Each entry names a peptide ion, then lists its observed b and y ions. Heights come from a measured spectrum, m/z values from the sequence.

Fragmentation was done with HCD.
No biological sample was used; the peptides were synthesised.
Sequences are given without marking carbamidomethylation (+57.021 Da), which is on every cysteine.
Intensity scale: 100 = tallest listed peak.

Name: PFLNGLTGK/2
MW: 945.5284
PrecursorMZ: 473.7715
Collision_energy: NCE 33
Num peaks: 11
147.113 29 y1+
204.134 35 y2+
245.128 67 b2+
305.182 67 y3+
358.213 12 b3+
418.266 12 y4+
475.287 26 y5+
529.277 10 b5+
589.330 61 y6+
702.414 100 y7+
849.483 71 y8+

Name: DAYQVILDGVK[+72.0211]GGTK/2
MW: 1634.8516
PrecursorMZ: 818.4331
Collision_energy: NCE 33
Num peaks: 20
147.113 11 y1+
187.071 13 b2+
248.160 5 y2+
305.182 8 y3+
350.135 40 b3+
362.203 43 y4+
417.222 3 y8++
478.193 45 b4+
530.306 3 y10++
562.320 51 y5+
577.262 36 b5+
661.388 7 y6+
690.346 6 b6+
718.409 67 y7+
833.436 56 y8+
946.520 84 y9+
975.478 4 b9+
1059.604 100 y10+
1158.673 43 y11+
1286.731 7 y12+

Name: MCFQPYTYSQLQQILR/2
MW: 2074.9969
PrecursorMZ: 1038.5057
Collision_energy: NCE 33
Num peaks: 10
175.119 74 y1+
288.203 42 y2+
292.078 39 b2+
439.147 17 b3+
985.579 21 y8+
1148.642 16 y9+
1249.690 14 y10+
1412.753 19 y11+
1509.806 100 y12+
1637.865 27 y13+

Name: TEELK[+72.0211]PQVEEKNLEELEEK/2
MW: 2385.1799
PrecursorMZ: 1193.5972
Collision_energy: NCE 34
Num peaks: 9
231.098 81 b2+
276.155 17 y2+
360.140 100 b3+
405.198 14 y3+
473.224 21 b4+
518.282 15 y4+
647.325 13 y5+
776.367 11 y6+
870.439 9 b14++

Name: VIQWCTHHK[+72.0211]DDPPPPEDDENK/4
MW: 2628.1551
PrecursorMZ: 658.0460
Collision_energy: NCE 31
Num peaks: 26
131.081 2 y2++
147.113 12 y1+
213.160 28 b2+
261.156 23 y2+
341.218 10 b3+
375.151 5 y6++
390.198 7 y3+
423.677 4 y7++
472.204 14 y8++
505.225 14 y4+
520.730 8 y9++
531.751 1 b8++
569.257 9 y10++
620.252 17 y5+
626.770 2 y11++
670.644 1 b16+++
746.836 2 b11++
749.295 16 y6+
784.342 3 y13++
846.348 100 y7+
925.435 1 b7+
943.400 57 y8+
1040.453 3 y9+
1062.494 1 b8+
1137.506 6 y10+
1144.979 1 y18++

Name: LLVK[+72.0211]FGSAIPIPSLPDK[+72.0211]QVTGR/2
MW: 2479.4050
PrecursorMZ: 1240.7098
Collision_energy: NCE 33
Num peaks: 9
175.119 9 y1+
227.175 4 b2+
432.257 4 y4+
760.431 13 y6+
888.519 7 b8+
972.511 12 y8+
1269.680 32 y11+
1479.817 100 y13+
1592.901 9 y14+

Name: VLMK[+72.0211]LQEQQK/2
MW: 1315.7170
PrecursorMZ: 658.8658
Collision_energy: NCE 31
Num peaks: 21
147.113 32 y1+
213.160 100 b2+
275.171 14 y2+
344.200 10 b3+
387.211 8 y6++
403.230 15 y3+
487.269 11 y7++
532.273 36 y4+
544.316 15 b4+
552.790 26 y8++
609.332 7 y9++
657.400 3 b5+
660.331 47 y5+
773.415 92 y6+
785.459 2 b6+
914.502 2 b7+
973.531 56 y7+
1042.560 1 b8+
1104.572 76 y8+
1170.619 1 b9+
1217.656 7 y9+

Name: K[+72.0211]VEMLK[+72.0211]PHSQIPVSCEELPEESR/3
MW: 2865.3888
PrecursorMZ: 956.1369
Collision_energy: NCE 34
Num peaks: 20
175.119 16 y1+
262.151 31 y2+
300.192 61 b2+
309.148 3 y5++
391.194 17 y3+
429.234 66 b3+
520.236 3 y4+
560.275 16 b4+
617.289 100 y5+
661.842 5 b10++
673.359 11 b5+
730.373 36 y6+
836.896 5 y14++
859.416 28 y7+
873.475 8 b6+
988.458 26 y8+
1107.587 3 b8+
1194.619 4 b9+
1322.677 11 b10+
1435.761 13 b11+

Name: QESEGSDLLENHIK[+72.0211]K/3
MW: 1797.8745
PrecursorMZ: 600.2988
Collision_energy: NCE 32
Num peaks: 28
147.113 62 y1+
258.108 42 b2+
299.190 11 y4++
345.140 3 b3+
347.229 36 y2+
356.211 47 y5++
420.732 16 y6++
460.313 24 y3+
477.274 54 y7++
531.205 2 b5+
533.816 6 y8++
591.330 47 y9++
597.372 20 y4+
634.846 46 y10++
663.357 100 y11++
711.415 19 y5+
726.834 5 b13++
727.878 10 y12++
733.263 5 b7+
771.394 28 y13++
826.892 2 b14++
840.457 44 y6+
846.348 2 b8+
953.541 39 y7+
959.432 2 b9+
1066.625 6 y8+
1181.652 10 y9+
1268.684 1 y10+

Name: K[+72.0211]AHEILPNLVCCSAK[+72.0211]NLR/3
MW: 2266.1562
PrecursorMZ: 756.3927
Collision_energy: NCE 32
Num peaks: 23
175.119 40 y1+
288.203 11 y2+
402.246 14 y3+
409.219 4 b3+
431.245 35 b7++
460.735 3 y7++
488.267 45 b8++
538.262 51 b4+
544.809 36 b9++
590.284 2 y9++
594.343 5 b10++
602.362 4 y4+
651.346 27 b5+
673.399 8 y5+
752.374 3 y12++
754.373 1 b12++
760.431 43 y6+
764.430 100 b6+
975.526 67 b8+
1088.610 27 b9+
1187.678 11 b10+
1406.688 4 y11+
1865.925 1 b15+

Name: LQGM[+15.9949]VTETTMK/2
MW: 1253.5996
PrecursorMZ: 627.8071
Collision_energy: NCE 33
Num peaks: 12
147.113 54 y1+
242.150 44 b2+
278.153 14 y2+
299.171 19 b3+
379.201 17 y3+
446.207 5 b4+
480.249 30 y4+
609.291 21 y5+
710.339 62 y6+
809.407 39 y7+
956.443 10 y8+
1013.464 100 y9+

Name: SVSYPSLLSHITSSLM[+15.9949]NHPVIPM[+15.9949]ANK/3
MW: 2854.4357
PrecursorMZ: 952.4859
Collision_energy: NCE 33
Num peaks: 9
147.113 37 y1+
187.108 84 b2+
261.156 27 y2+
274.140 91 b3+
576.281 100 y5+
689.365 26 y6+
836.413 23 y15++
885.486 71 y8+
1210.127 41 y22++

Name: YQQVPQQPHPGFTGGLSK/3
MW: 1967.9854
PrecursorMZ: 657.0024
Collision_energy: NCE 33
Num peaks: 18
147.113 26 y1+
234.145 15 y2+
292.129 67 b2+
347.229 5 y3+
404.250 4 y4+
420.188 37 b3+
519.256 6 b4+
562.320 5 y6+
709.388 6 y7+
725.875 100 y14++
766.409 8 y8+
775.410 6 y15++
863.462 76 y9+
872.426 5 b7+
1000.521 11 y10+
1097.574 63 y11+
1225.632 6 y12+
1450.744 14 y14+

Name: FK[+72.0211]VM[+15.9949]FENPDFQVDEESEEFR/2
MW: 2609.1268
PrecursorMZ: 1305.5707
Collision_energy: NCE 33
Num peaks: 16
175.119 28 y1+
322.187 24 y2+
348.192 100 b2+
447.260 47 b3+
451.230 20 y3+
594.296 23 b4+
667.305 26 y5+
796.347 19 y6+
925.390 33 y7+
1040.417 39 y8+
1139.485 38 y9+
1267.544 17 y10+
1414.612 41 y11+
1529.639 13 y12+
1626.692 71 y13+
1740.735 21 y14+